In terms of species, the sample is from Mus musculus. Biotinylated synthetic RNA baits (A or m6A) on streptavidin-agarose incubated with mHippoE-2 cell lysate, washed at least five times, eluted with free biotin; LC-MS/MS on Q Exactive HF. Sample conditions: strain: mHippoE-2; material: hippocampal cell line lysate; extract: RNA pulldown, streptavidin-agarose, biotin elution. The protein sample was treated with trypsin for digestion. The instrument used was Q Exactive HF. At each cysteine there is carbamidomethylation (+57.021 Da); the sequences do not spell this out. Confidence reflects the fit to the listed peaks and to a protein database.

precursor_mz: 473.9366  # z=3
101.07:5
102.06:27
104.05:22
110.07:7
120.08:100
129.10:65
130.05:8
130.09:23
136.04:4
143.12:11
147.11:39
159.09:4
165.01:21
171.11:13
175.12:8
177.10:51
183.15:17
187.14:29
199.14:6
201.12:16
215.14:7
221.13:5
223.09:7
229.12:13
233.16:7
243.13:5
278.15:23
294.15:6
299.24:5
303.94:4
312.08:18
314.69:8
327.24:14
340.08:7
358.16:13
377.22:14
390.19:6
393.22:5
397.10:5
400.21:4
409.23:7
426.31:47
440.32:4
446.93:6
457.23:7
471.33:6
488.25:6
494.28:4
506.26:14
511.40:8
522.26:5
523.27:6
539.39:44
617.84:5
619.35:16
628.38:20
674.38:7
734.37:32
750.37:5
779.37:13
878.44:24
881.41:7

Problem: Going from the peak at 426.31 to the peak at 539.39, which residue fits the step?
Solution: Difference 113.08, in line with leucine or isoleucine (L/I) (residue mass 113.08).

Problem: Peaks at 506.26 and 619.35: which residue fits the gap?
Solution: A gap of 113.09 fits leucine or isoleucine (L/I), residue mass 113.08.

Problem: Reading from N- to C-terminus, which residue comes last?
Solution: Lysine, i.e. K.

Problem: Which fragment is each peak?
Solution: y1 (147.11), y2 (278.15), y3 (377.22), y4 (506.26), y5 (619.35), y6 (734.37), y7 (881.41), b3 (327.24), b4 (426.31), b5 (539.39), y1-H2O (129.10), y1-NH3 (130.09), y4-H2O (488.25), a3 (299.24), a5 (511.40), internal DLE (358.16), internal DLEV (457.23), Imm-E (102.06), Imm-M (104.05)

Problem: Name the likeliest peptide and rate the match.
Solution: KVVVLM[Oxidation]DLEVMK
ID confidence: confident, 99%
Runners-up: none

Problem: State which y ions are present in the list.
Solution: y1, y2, y3, y4, y5, y6 and y7.

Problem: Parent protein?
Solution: Replication protein A 70 kDa DNA-binding subunit (Rpa1, Q8VEE4), residues 92 to 103.

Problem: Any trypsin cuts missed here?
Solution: After K1; 1 in total.

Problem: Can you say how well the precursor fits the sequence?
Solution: Expected m/z 473.9365; deviation +0.2 ppm.